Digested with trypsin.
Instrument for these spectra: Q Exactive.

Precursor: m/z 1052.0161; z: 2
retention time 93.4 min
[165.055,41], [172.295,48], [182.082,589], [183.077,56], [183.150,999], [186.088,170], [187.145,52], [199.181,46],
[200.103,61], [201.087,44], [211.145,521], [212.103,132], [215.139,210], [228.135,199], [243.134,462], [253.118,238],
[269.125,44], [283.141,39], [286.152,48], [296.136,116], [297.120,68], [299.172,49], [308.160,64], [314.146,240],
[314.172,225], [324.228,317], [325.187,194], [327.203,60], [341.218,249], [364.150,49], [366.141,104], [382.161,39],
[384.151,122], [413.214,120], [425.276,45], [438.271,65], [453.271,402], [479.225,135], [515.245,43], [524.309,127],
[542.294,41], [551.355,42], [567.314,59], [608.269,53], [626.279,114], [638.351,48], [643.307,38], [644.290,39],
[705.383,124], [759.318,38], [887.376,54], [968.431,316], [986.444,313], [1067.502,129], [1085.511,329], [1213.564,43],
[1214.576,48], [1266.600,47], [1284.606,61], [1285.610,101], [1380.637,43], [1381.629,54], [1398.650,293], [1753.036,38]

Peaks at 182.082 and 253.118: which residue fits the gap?
Difference 71.036, in line with alanine (A) (residue mass 71.037).

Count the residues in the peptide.
20 amino acid residues.

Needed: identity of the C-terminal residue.
Tyrosine, written Y.

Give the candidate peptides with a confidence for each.
EGAGSLEDQVVQANPILEAY
Est. probability: 98%
Runners-up: none in contention

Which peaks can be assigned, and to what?
182.08 = y1, 253.12 = y2, 382.16 = y3, 705.38 = y6, 515.25 = b6, 644.29 = b7, 759.32 = b8, 887.38 = b9, 986.44 = b10, 1085.51 = b11, 1213.56 = b12, 1284.61 = b13, 1398.65 = b14, 364.15 = y3-H2O, 297.12 = b4-H2O, 384.15 = b5-H2O, 626.28 = b7-H2O, 968.43 = b10-H2O, 1067.50 = b11-H2O, 1266.60 = b13-H2O, 1380.64 = b14-H2O, 1381.63 = b14-NH3, 186.09 = GAG internal, 283.14 = ANP internal, 299.17 = VQA internal, 314.15 = QAN internal, 314.17 = LEA internal, 324.23 = PIL internal, 325.19 = NPI internal, 327.20 = QVV internal, 413.21 = VQAN internal, 438.27 = NPIL internal, 453.27 = PILE internal, 524.31 = PILEA internal, 1214.58 = b12 isotope

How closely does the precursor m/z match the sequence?
The computed m/z is 1052.0157; the error is therefore +0.4 ppm.